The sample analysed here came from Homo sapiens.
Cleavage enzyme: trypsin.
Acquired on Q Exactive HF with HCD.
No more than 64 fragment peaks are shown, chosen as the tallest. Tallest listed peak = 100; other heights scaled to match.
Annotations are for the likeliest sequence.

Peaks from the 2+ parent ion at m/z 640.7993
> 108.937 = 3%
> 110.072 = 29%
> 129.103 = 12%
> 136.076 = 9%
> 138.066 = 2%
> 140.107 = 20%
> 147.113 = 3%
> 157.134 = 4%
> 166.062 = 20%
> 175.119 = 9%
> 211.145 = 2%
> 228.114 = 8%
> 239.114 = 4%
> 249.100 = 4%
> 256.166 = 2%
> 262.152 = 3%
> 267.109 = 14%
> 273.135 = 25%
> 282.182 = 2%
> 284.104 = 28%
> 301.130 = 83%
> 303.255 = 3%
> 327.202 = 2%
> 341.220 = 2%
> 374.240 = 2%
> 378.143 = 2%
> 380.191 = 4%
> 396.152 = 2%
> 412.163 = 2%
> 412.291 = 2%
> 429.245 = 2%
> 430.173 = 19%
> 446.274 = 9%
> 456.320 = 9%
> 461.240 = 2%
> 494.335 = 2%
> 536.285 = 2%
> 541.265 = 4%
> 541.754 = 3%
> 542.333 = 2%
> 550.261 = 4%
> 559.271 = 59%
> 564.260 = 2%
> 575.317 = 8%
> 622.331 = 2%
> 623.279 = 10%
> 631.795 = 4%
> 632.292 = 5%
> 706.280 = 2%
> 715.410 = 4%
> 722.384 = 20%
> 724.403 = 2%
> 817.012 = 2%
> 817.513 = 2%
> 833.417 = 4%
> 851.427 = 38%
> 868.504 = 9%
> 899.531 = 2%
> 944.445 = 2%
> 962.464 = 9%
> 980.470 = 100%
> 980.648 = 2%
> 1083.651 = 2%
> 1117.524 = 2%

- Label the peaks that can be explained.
  y1 (175.119); y2 (262.152); y3 (446.274); y4 (575.317); y5 (722.384); y6 (851.427); y7 (980.470); y8 (1117.524); y8 2+ (559.271); b2 (301.130); b3 (430.173); b5 (706.280); y3-NH3 (429.245); y6-H2O (833.417); y7-H2O (962.464); y8-H2O 2+ (550.261); b3-H2O (412.163); a2 (273.135); precursor-H2O 2+ (631.795); precursor-NH3 2+ (632.292); int HE-CO (239.114); int HE-H2O (249.100); int HE (267.109); int HEE-H2O (378.143); int HEE (396.152); int FEK(prop) (461.240); imm H (110.072); imm Y (136.076)

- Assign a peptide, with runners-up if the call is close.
  YHEEFEK(prop)SR
Posterior probability: 0.90
Alternatives: n/a

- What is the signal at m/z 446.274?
  The ion at m/z 446.274 is y3, corresponding to the last 3 residues (KSR), charge 1+.

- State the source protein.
  LIM and SH3 domain protein 1 (LASP1, Q14847), residues 122 to 130.

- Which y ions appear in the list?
  y1, y2, y3, y4, y5, y6, y7 and y8.